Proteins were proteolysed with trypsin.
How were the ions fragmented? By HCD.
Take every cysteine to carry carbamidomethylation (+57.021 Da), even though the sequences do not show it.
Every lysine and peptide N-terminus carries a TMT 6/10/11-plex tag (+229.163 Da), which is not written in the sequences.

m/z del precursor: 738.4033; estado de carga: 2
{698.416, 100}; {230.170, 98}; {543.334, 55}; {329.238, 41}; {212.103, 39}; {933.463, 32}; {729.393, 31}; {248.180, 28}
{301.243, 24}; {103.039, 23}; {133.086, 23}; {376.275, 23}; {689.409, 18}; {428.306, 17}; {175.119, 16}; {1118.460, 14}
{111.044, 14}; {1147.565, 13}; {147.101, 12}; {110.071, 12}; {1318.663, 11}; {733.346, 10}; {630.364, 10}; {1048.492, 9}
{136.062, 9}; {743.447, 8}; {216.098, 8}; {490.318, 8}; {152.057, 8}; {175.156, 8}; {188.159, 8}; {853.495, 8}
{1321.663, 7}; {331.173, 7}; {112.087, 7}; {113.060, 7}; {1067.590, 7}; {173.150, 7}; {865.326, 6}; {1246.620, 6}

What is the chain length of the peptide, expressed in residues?
The peptide has 8 residues.

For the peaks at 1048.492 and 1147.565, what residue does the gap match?
Gap of 99.073 observed, consistent with residue mass 99.068 for valine (V).

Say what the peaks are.
376.275,y1 +K
490.318,y2 +N
733.346,y3 +Y[Phospho]
933.463,y5 +SL
1048.492,y6 +D
1147.565,y7 +V
329.238,b1 +V
428.306,b2 +V
543.334,b3 +D
630.364,b4 +S
743.447,b5 +L
301.243,a1
689.409,precursor-H3PO4^2
729.393,precursor-H2O^2
230.170,whole tag

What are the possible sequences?
1. VVDSLY[Phospho]NK (prob. 99%)